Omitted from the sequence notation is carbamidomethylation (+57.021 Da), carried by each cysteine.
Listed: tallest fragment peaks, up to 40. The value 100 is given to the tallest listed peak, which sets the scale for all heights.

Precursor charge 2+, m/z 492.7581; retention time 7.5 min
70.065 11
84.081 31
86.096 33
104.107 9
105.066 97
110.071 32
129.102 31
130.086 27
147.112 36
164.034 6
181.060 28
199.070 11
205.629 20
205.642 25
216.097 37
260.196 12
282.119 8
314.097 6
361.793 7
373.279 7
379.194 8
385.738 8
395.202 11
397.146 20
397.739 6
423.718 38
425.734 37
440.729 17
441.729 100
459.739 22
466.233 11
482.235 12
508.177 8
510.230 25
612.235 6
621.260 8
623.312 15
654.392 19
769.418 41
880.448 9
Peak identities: 147.112 (y1 +K) | 260.196 (y2 +L) | 373.279 (y3 +L) | 654.392 (y6 +GSH) | 769.418 (y7 +D) | 216.097 (b2 +SQ) | 612.235 (b6) | 129.102 (y1-H2O) | 130.086 (y1-NH3) | 880.448 (y8-NH3) | 440.729 (y8-NH3²⁺) | 199.070 (b2-NH3) | 314.097 (b3-NH3) | 282.119 (int(GSH)) | 395.202 (int(GSHL)) | 397.146 (int(DGSH)) | 84.081 (imm K-NH3) | 86.096 (imm L/I) | 110.071 (imm H)
Top candidate: SQDGSHLLK [secure, 99%]
Modified residues: none | Molecular formula: C41H69N13O15 | Calculated mass: 983.5036 Da | Mass error: -2.0 ppm | Intensity explained: 44% | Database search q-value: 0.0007 | Protein match: Branched-chain alpha-ketoacid dehydrogenase kinase (Bckdk, O55028) | Protein positions: 81-89 | Species: Mus musculus | Measured neutral mass: 983.502 Da | Order not shown by the fragments: S1-Q2, G4-H6

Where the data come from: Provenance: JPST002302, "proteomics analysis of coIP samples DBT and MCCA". The specimen is from Mus musculus. Sample conditions: genotype: wild type; treatment: anti-DBT antibody pull-down. Protease for the digest: trypsin. MS2 spectra: HCD, acquired on Q Exactive.